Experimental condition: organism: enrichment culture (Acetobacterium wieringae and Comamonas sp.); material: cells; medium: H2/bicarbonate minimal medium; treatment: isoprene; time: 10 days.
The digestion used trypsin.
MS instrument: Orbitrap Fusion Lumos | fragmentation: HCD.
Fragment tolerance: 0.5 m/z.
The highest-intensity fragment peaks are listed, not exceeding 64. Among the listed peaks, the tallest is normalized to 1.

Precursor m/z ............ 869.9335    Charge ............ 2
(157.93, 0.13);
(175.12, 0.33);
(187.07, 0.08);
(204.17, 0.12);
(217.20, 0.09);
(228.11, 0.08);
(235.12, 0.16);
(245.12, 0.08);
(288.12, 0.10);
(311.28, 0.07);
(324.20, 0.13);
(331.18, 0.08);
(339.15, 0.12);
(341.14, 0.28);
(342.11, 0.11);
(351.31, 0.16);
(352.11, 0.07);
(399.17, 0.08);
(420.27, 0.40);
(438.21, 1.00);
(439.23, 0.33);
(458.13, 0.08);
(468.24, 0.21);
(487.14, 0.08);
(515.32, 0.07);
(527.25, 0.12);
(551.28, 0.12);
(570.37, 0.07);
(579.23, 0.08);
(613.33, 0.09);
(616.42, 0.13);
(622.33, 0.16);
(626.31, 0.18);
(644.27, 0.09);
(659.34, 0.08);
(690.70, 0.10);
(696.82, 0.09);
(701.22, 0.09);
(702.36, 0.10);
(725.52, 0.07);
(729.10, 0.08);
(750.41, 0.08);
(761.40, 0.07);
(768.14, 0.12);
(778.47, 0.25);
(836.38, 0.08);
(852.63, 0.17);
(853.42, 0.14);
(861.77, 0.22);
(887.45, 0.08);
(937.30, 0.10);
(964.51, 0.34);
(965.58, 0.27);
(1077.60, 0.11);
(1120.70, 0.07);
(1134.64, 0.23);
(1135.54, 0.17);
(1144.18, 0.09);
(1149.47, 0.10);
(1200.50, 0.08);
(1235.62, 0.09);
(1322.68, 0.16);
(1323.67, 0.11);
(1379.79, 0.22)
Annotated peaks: y2-NH3 187.07 | y2 204.17 | y3-NH3 324.20 | y3 341.14 | b4-H2O 399.17 | y4-H2O 420.27 | y4 438.21 | y4 13C 439.23 | y5 551.28 | y6 622.33 | b7-H2O 644.27 | y8-NH3 761.40 | y8 778.47 | y10 964.51 | y11 1077.60 | y12 1134.64 | y12 13C 1135.54 | y13 1235.62 | y14 1322.68 | y14 13C 1323.67 | y15 1379.79
Candidate: ETEGSTGIGEGVAIPHGK - 99%
Mods: none
Molecular formula: C73H119N21O28
Theoretical neutral mass: 1737.8533 Da
Error: -0.5 ppm
Backbone bonds with an ion: 12 of 17
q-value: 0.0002
Precursor neutral mass: 1737.852 Da